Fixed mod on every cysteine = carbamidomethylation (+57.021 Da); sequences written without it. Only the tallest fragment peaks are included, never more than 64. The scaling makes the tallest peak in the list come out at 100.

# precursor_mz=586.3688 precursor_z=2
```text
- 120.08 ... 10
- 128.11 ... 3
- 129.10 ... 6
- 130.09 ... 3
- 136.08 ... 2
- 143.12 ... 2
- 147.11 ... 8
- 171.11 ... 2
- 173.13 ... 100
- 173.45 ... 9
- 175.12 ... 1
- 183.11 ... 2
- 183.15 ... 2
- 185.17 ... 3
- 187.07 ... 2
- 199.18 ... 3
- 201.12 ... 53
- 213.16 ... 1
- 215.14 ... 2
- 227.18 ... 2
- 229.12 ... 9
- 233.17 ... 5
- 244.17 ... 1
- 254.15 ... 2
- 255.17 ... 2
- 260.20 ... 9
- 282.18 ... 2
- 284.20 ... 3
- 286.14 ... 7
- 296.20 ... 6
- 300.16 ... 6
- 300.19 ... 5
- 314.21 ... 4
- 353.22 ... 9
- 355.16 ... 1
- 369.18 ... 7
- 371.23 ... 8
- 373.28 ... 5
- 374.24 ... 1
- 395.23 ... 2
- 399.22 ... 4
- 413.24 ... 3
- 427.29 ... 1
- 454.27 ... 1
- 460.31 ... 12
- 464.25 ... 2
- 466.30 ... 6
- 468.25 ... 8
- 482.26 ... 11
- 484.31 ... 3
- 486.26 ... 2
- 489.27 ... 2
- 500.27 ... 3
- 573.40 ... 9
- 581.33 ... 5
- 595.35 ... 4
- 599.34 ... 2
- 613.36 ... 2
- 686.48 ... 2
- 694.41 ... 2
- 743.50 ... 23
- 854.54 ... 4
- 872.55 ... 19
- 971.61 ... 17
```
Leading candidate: SIVEGILSIIK 99%
Modified residues: none
Elemental formula: C54H98N12O16
Theoretical neutral mass: 1170.7224 Da
Cleavages seen: 9 of 10
Protein's organism: Fusobacterium nucleatum
Measured neutral mass: 1170.723 Da
Stretches of unproven order: S1-I2
Peak assignments: 173.13 = a2, 201.12 = b2, 743.50 = y7, 872.55 = y8, 971.61 = y9, 460.31 = y4, 260.20 = y2, 229.12 = internal VE, 573.40 = y5, 371.23 = internal GILS, 468.25 = b5-H2O, 147.11 = y1, 286.14 = internal VEG, 129.10 = y1-H2O, 296.20 = internal ILS-H2O, 300.16 = internal EGI, 300.19 = b3, 581.33 = b6-H2O, 373.28 = y3, 854.54 = y8-H2O, 399.22 = internal IVEG, 314.21 = internal ILS, 413.24 = internal EGIL, 130.09 = y1-NH3, 199.18 = internal IL-CO, 284.20 = internal GIL, 185.17 = internal IV-CO, 686.48 = y6, 227.18 = internal IL, 183.11 = b2-H2O, 694.41 = b7-H2O, 599.34 = b6, 282.18 = b3-H2O, 143.12 = internal GI-CO, 171.11 = internal GI, 486.26 = b5, 187.07 = internal EG, 427.29 = internal ILSI, 213.16 = internal IV

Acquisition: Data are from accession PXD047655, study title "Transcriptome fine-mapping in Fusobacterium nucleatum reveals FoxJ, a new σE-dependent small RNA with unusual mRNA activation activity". organism=Fusobacterium nucleatum subsp. nucleatum ATCC 23726. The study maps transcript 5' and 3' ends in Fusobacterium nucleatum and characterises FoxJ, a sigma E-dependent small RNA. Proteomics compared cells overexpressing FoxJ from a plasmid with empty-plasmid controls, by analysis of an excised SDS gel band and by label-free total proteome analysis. Experimental condition: strain: ATCC 23726; material: cells; genome: NZ_CP028109.1. The protease here was trypsin. Run on Orbitrap Fusion, fragmented with HCD.